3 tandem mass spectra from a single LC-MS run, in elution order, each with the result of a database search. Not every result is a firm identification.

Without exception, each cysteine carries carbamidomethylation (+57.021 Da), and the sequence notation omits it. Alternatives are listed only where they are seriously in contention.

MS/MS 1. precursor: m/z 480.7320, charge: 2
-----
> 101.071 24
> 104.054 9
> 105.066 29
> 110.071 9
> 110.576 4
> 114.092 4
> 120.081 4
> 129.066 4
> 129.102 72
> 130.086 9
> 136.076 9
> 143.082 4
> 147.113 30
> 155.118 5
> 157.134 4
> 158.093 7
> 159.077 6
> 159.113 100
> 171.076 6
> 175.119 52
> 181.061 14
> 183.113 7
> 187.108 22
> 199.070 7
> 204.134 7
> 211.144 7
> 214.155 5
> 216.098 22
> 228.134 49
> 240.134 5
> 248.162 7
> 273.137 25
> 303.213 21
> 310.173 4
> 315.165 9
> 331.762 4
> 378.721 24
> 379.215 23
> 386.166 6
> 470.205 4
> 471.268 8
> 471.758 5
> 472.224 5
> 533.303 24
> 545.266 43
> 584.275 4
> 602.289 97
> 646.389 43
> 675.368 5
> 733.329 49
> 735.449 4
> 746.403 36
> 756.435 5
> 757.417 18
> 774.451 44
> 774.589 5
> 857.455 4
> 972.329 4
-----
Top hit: not identified

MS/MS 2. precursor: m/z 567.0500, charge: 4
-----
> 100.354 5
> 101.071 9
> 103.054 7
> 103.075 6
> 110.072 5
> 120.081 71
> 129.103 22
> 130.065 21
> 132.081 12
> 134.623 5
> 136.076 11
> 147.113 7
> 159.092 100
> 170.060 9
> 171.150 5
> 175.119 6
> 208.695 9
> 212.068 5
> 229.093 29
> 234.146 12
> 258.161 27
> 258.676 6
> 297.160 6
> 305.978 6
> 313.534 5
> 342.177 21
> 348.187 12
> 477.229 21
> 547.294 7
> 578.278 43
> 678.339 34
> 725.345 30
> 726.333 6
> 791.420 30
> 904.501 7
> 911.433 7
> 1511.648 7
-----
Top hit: unknown

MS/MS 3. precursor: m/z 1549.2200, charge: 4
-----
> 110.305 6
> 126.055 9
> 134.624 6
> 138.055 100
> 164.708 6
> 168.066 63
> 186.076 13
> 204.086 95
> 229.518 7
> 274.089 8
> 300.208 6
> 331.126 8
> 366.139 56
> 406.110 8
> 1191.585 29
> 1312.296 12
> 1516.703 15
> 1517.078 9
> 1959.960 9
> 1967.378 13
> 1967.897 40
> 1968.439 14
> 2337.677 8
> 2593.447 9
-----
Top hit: unknown

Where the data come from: The origin of the sample is Homo sapiens. The sample: run type: fraction series; material: kidney cortex biopsy, pooled; fraction: gel slice 06. Protein digestion was performed with trypsin. Data were collected on Q Exactive HF.